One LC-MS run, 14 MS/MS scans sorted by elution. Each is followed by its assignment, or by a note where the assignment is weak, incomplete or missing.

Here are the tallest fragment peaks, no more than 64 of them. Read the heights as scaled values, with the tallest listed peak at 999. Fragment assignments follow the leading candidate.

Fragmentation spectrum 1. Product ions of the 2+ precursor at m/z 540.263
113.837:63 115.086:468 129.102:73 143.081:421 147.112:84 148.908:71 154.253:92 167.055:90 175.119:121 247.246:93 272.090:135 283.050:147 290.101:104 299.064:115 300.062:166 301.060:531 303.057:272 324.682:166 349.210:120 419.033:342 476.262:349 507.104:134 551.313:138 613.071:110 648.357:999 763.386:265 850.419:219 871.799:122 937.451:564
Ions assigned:
ion	m/z
y1	147.112
y3	349.210
y5	551.313
y6	648.357
y6(2+)	324.682
y7	763.386
y8	850.419
y9	937.451
b2	143.081
y1-H2O	129.102
a2	115.086
int(SSD-H2O)	272.090
int(SSD)	290.101
Candidate peptides:
#1 AASSDPTTTTK (confident)

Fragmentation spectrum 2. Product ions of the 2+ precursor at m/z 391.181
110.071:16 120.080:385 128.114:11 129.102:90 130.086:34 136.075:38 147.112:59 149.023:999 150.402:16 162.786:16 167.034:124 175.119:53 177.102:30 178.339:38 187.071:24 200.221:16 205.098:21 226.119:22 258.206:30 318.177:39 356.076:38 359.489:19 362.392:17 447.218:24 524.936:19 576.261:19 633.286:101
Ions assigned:
ion	m/z
y1	147.112
y3	318.177
y4	447.218
y5	576.261
y6	633.286
b2	205.098
y1-H2O	129.102
y1-NH3	130.086
a2	177.102
immonium F	120.080
Candidate peptides:
#1 FGEEGNK selected as M+1 (confident)

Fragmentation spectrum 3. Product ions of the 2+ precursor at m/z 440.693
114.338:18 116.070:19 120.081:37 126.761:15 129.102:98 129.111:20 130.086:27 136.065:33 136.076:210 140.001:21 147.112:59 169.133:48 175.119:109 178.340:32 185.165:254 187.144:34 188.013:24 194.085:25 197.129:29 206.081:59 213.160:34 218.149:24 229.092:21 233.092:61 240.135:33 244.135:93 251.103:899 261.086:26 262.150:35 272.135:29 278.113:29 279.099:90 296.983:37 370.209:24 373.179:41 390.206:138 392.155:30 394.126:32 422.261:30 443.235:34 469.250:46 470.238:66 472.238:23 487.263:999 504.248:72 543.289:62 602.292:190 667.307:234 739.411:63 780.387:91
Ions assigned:
ion	m/z
y1	175.119
y3	390.206
y4	487.263
y4(2+)	244.135
y5	602.292
b2	279.099
b3	394.126
y2-NH3	272.135
y3-NH3	373.179
y4-H2O	469.250
y4-NH3	470.238
b2-H2O	261.086
a2	251.103
immonium Y	136.076
Candidate peptides:
#1 DYDPTNR (fairly confident)

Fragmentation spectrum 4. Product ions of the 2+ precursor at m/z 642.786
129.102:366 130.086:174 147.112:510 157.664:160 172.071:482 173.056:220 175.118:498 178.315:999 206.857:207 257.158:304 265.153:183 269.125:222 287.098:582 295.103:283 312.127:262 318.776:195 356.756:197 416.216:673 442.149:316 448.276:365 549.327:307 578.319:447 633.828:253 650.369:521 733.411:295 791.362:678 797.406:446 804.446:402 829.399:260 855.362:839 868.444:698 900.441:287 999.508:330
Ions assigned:
ion	m/z
y1	147.112
y4	448.276
y5	549.327
y6	650.369
y7	797.406
y8	868.444
b2	173.056
b3	287.098
y1-H2O	129.102
y1-NH3	130.086
y7-CH4SO	733.411
y8-CH4SO	804.446
Candidate peptides:
#1 DGNEAM[+15.9949]TTSTIK selected as M+1 (leaning)
#2 DGN[+0.9840]EAM[+15.9949]TTSTIK (doubtful)

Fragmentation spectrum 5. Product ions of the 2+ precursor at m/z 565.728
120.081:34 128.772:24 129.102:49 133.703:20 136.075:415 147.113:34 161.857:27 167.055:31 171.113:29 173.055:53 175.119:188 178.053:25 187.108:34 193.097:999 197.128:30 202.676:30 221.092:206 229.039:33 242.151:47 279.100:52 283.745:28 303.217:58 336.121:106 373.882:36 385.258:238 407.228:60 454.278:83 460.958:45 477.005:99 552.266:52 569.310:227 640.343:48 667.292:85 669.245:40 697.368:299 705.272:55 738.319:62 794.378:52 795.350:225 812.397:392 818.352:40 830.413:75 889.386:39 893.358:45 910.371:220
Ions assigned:
ion	m/z
y1	175.119
y3	385.258
y4	552.266
y5	667.292
y6	738.319
y7	795.350
y8	910.371
b2	221.092
b3	336.121
y4-H3PO4	454.278
y5-H3PO4	569.310
y6-H3PO4	640.343
y7-H3PO4	697.368
y8-H3PO4	812.397
y8-NH3	893.358
a2	193.097
int(DG)	173.055
int(YD)	279.100
immonium Y	136.075
Candidate peptides:
#1 GYDGADS[+79.9663]PIR (tentative)
#2 GYDGADS[+79.9663]PLR (tentative)

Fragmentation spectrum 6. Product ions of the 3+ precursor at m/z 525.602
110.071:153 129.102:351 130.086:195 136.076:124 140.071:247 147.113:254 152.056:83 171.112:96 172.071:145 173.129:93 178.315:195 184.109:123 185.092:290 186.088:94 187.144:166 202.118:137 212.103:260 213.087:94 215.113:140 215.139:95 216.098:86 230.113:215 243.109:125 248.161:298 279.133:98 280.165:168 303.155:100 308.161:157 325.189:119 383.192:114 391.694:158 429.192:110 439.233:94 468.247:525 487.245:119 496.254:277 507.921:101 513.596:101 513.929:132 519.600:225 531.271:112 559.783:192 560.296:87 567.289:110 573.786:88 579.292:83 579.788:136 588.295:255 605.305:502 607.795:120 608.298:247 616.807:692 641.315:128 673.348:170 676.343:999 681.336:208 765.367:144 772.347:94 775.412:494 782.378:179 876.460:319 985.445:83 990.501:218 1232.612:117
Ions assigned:
ion	m/z
y1	147.113
y2	248.161
y4	468.247
y5	605.305
y5(2+)	303.155
y6	676.343
y7	775.412
y8	876.460
y9	990.501
y10(2+)	531.271
y11(2+)	559.783
y12(2+)	588.295
y13	1232.612
y13(2+)	616.807
y14(2+)	673.348
b2	230.113
y1-H2O	129.102
y1-NH3	130.086
y9-NH3(2+)	487.245
y12-H2O(2+)	579.292
y12-NH3(2+)	579.788
y13-H2O(2+)	607.795
y13-NH3(2+)	608.298
b2-H2O	212.103
b2-NH3	213.087
b3-H2O	325.189
b4-NH3	383.192
b5-H2O	439.233
b6-H2O	496.254
b7-H2O	567.289
b8-H2O	681.336
b9-H2O	782.378
b13-H2O(2+)	573.786
a2	202.118
parent-H2O(3+)	519.600
int(LG)	171.112
int(GGG)	172.071
int(AN)	186.088
int(TL-CO)	187.144
int(TL)	215.139
int(NT)	216.098
int(GAN)	243.109
int(AHGY)	429.192
immonium H	110.071
immonium Y	136.076
Candidate peptides:
#1 QTLGGGANTVAHGYTK (confident)

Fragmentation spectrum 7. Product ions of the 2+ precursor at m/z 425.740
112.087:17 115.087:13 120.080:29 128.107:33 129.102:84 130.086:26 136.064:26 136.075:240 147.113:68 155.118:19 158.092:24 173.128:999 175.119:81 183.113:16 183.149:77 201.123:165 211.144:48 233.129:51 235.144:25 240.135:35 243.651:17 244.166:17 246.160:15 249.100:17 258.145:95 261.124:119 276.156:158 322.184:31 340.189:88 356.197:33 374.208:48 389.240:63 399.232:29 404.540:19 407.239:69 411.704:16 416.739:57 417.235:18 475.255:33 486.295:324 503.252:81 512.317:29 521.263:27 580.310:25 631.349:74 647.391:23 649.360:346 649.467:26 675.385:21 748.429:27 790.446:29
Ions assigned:
ion	m/z
y1	147.113
y2	276.156
y3	389.240
y4	486.295
y4(2+)	243.651
y5	649.360
y6	748.429
b2	201.123
y1-H2O	129.102
y1-NH3	130.086
y2-H2O	258.145
y5-H2O	631.349
b2-H2O	183.113
a2	173.128
int(PI-CO)	183.149
int(PI)	211.144
int(YP-CO)	233.129
int(YP)	261.124
int(PIE)	340.189
int(YPI)	374.208
int(YPIE)	503.252
immonium Y	136.075
Candidate peptides:
#1 TVYPIEK selected as M+1 (tentative)
#2 TVYPLEK selected as M+1 (tentative)

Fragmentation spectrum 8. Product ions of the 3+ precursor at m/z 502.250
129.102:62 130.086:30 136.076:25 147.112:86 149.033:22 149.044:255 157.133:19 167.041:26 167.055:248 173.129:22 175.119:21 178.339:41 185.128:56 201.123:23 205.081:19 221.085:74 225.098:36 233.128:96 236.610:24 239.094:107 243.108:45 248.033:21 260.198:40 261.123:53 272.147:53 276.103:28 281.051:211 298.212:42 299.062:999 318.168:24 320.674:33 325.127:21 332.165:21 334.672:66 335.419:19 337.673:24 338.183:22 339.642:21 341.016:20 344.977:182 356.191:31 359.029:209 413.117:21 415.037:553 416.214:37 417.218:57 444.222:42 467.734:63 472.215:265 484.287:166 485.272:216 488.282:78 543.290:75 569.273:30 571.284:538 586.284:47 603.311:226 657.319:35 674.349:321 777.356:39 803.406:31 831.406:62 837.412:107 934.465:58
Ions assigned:
ion	m/z
y1	147.112
y2	260.198
y5	488.282
y6	603.311
y7	674.349
y7(2+)	337.673
y8	837.412
y9	934.465
y9(2+)	467.734
b4	472.215
b4(2+)	236.610
b5	571.284
b6(2+)	334.672
b7	831.406
y1-H2O	129.102
y1-NH3	130.086
y6-NH3	586.284
y7-NH3	657.319
a4	444.222
a5	543.290
a7	803.406
immonium Y	136.076
Candidate peptides:
#1 ARDEVPYAN[+0.9840]GNGLK (leaning)
#2 ARDEVPYANGN[+0.9840]GLK (doubtful)

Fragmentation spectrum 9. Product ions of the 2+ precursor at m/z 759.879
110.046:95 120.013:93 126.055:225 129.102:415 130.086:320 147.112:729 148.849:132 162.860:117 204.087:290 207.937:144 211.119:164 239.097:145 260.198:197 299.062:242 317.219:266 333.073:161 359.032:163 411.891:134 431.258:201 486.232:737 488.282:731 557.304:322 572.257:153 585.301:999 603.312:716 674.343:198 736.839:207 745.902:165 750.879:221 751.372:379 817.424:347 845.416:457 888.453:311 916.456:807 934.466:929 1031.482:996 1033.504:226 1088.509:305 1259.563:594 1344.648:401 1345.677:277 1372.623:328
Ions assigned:
ion	m/z
y1	147.112
y2	260.198
y3	317.219
y4	431.258
y5	488.282
y6	603.312
y7	674.343
y9	934.466
b4	486.232
b5	585.301
b7	845.416
b8	916.456
b9	1031.482
b10	1088.509
b12	1259.563
y1-H2O	129.102
y1-NH3	130.086
b2-NH3	211.119
a5	557.304
a7	817.424
parent-H2O(2+)	750.879
parent-NH3(2+)	751.372
Candidate peptides:
#1 AREEVPYAN[+0.9840]GNGLK (confident)

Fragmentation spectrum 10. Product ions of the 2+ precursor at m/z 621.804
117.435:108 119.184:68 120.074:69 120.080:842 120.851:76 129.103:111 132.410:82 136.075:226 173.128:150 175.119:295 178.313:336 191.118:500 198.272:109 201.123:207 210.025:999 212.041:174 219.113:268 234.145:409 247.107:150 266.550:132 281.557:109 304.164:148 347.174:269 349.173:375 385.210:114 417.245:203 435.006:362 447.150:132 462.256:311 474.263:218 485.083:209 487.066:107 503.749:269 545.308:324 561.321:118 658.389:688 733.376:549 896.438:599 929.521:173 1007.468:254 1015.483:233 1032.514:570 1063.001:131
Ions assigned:
ion	m/z
y2	234.145
y3	349.173
y4	462.256
y5	561.321
y7	733.376
y8	896.438
b2	219.113
b3	347.174
y1-H2O	129.103
y9-NH3	1007.468
y9-H2O(2+)	503.749
a2	191.118
int(GDVI)	385.210
immonium F	120.080
immonium Y	136.075
Candidate peptides:
#1 FAQYGDVIDSK (confident)

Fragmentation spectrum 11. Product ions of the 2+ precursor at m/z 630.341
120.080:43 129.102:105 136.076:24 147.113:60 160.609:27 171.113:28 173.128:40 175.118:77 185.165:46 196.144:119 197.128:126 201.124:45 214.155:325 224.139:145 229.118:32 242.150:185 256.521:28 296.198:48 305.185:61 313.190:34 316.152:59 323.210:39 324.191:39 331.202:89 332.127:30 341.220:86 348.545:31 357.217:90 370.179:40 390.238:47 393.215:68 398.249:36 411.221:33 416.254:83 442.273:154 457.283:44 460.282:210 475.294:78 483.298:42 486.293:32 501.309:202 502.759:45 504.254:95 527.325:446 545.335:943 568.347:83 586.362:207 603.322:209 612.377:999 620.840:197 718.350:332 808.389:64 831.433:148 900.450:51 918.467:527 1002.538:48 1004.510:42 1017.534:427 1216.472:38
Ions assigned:
ion	m/z
y1	175.118
y4	504.254
y5	603.322
y6	718.350
y7	831.433
y8	918.467
y9	1017.534
b2	242.150
b3	341.220
y8-H2O	900.450
b2-H2O	224.139
b3-H2O	323.210
b3-NH3	324.191
b4-NH3	411.221
a2	214.155
parent-H2O(2+)	620.840
int(SLD)	316.152
Candidate peptides:
#1 QLVSLDVSQNR selected as M+1 (confident)

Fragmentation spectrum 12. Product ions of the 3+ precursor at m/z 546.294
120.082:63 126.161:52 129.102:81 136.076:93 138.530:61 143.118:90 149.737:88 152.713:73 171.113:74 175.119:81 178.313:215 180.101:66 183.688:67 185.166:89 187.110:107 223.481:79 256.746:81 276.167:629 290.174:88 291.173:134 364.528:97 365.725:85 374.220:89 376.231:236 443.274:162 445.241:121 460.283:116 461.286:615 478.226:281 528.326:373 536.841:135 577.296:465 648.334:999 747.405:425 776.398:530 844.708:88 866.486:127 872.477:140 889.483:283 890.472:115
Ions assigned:
ion	m/z
y1	175.119
y2	276.167
y4	478.226
y7	747.405
b5	577.296
b6	648.334
b7	776.398
b8	889.483
b8(2+)	445.241
int(VA-CO)	143.118
int(VA)	171.113
immonium Y	136.076
Candidate peptides:
#1 YKGDLAQIVAVSDTR selected as M+1 (confident)

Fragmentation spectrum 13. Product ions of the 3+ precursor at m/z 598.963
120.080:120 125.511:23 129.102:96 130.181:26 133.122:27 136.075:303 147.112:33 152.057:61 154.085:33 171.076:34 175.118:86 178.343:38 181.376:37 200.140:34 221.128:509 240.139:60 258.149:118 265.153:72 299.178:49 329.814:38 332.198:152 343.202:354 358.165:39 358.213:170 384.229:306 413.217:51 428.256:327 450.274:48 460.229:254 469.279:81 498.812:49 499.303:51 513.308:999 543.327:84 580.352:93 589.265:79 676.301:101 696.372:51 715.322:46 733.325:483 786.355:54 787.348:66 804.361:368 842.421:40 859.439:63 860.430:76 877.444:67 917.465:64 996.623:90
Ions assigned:
ion	m/z
y1	175.118
y4	460.229
y5	589.265
y6	676.301
y7	733.325
y8	804.361
b4	413.217
b8	877.444
y7-H2O	715.322
y7-H2O(2+)	358.165
y8-H2O	786.355
y8-NH3	787.348
b7-H2O	696.372
b8-H2O	859.439
b8-NH3	860.430
immonium Y	136.075
Candidate peptides:
#1 LGNQLSTYLAGSEGNNR selected as M+1 (confident)

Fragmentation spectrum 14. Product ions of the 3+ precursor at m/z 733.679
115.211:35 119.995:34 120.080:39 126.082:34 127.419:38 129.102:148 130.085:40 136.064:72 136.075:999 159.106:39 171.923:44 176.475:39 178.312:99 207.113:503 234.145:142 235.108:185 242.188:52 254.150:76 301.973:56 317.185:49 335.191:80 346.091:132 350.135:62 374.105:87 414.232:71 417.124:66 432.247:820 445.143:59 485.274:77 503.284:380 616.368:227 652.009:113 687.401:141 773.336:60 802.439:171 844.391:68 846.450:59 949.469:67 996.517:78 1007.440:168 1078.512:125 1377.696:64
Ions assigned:
ion	m/z
y2	234.145
y3	335.191
y4	432.247
y5	503.284
y6	616.368
y7	687.401
y8	802.439
y9	949.469
y10	1078.512
b2	235.108
b3	350.135
b9	1007.440
y1-H2O	129.102
y1-NH3	130.085
y3-H2O	317.185
y4-H2O	414.232
y5-H2O	485.274
a2	207.113
int(IK)	242.188
int(DDD)	346.091
int(ADDD)	417.124
immonium Y	136.075
Candidate peptides:
#1 YADDDIKDAIEM[+15.9949]DALAPTSK selected as M+1 (confident)

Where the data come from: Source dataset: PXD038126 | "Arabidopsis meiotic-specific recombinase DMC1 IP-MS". Source species: Arabidopsis thaliana. Sample details: treatment: anti-FLAG immunoprecipitation. Enzyme: trypsin. Instrument used: Orbitrap Fusion Lumos. Fragmentation used: HCD.